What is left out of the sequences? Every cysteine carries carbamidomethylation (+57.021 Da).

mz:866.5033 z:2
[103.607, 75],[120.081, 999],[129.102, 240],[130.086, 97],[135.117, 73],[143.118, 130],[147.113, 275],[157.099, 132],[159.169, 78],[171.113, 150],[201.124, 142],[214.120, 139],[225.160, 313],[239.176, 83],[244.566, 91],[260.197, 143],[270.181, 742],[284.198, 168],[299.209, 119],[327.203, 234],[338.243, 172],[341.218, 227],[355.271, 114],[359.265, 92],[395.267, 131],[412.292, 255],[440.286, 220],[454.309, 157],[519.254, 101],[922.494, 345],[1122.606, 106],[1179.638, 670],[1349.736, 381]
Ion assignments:
120.081 → imm(F)
129.102 → a(2)+
130.086 → y(1)-NH3+
143.118 → internal-GL-CO
147.113 → y(1)+
157.099 → b(2)+
171.113 → internal-GL
201.124 → internal-TV
214.120 → internal-NV
260.197 → y(2)+
270.181 → b(3)+
284.198 → internal-GLL
327.203 → internal-NVL
341.218 → internal-GLLG
359.265 → y(3)+
412.292 → a(5)+
440.286 → b(5)+
922.494 → y(9)+
1122.606 → y(11)+
1179.638 → y(12)+
1349.736 → y(14)+
Top hit: VGLLGIGTVGSGTFNVLK
Confidence in the match: confident
Formula: C79H134N20O23 | Calculated monoisotopic mass: 1730.9931 Da | Error: -0.6 ppm | Backbone bonds with an ion: 10 of 17 | Taxon: Cupriavidus necator | Precursor neutral mass: 1730.992 Da

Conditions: The biological material was derived from Cupriavidus necator H16. Conditions of this sample: strain: Re2058/pCB113 (derived from H16); material: promoter pull-down eluate from crude protein extract; medium: mineral salts medium with canola oil and urea; treatment: promoter DNA pull-down. Protein digestion was performed with trypsin. The mass spectrometer used for acquisition was Q Exactive HF. Note that fragments of known charge are reported as if singly charged.